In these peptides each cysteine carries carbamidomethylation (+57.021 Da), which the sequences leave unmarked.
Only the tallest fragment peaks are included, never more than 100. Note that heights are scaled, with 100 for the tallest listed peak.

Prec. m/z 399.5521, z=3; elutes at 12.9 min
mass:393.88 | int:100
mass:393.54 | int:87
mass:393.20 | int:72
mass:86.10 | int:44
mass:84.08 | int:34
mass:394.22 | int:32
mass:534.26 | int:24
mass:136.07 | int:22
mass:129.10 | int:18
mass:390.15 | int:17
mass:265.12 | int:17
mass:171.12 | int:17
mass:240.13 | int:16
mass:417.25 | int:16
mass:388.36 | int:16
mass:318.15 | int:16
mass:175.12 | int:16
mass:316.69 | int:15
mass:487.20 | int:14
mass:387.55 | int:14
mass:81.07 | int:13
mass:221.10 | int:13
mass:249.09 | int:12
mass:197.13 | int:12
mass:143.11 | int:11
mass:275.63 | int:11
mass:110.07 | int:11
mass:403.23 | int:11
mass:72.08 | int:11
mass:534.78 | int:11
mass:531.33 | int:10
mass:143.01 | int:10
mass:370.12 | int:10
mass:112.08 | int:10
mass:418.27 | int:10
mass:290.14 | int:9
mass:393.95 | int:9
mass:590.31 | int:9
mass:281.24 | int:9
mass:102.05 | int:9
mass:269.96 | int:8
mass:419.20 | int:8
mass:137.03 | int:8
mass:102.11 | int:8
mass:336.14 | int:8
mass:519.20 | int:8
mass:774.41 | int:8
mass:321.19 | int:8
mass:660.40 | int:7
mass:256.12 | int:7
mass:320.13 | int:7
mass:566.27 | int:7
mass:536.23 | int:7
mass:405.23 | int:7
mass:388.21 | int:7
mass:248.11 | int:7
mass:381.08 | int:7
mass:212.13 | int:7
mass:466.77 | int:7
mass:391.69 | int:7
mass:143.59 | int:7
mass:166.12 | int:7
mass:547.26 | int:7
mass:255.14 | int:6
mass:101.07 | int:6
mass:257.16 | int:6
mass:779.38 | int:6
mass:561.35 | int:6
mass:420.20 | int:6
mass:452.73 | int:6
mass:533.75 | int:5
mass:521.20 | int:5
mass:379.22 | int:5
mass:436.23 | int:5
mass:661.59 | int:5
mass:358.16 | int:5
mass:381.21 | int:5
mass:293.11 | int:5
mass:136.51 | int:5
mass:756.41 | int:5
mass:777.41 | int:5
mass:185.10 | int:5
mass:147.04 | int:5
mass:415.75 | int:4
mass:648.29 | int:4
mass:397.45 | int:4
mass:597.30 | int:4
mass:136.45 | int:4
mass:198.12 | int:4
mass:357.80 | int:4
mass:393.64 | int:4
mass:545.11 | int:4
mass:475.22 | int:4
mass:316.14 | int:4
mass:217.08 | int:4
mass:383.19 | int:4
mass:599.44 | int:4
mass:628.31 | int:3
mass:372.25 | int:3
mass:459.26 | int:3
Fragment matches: 393.88 parent-NH3+++, 393.54 parent-H2O+++, 86.10 imm. L/I, 84.08 imm. K-NH3, 175.12 y1, 316.69 y5++, 249.09 b2-NH3, 110.07 imm. H, 403.23 y3, 72.08 imm. V, 534.78 y9++, 531.33 y4, 419.20 b4-NH3, 320.13 b3-NH3, 248.11 b2-H2O, 547.26 b5-H2O, 101.07 a1, 257.16 y4-H2O++, 436.23 b4, 381.21 y6++
Possible sequences:
- QHAVETKLDR (prob. 98%)
Formula: C50H85N17O17; Theoretical neutral mass: 1195.6309 Da; Source protein: Poly(3-hydroxyalkanoate) polymerase subunit PhaE (phaE, I3R9Z3); Protein positions: 164-173; Order not fixed by the main ion series: H2-V4, L8-D9

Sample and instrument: Origin (species): Haloferax mediterranei ATCC 33500. Sample details: strain: R-4 (ATCC 33500); material: membrane fraction (detergent micelles); genotype: wild type; treatment: anaerobic with 50 mM nitrate (denitrifying); time: 6 days anaerobic incubation; medium: 20% salt water with 0.5% yeast extract; extract: Triton X-100 solubilised membrane proteins; method: reversed-phase peptide LC, positive ESI QTOF, Auto MS/MS. The enzyme used for digestion was trypsin. Fragmentation | CID.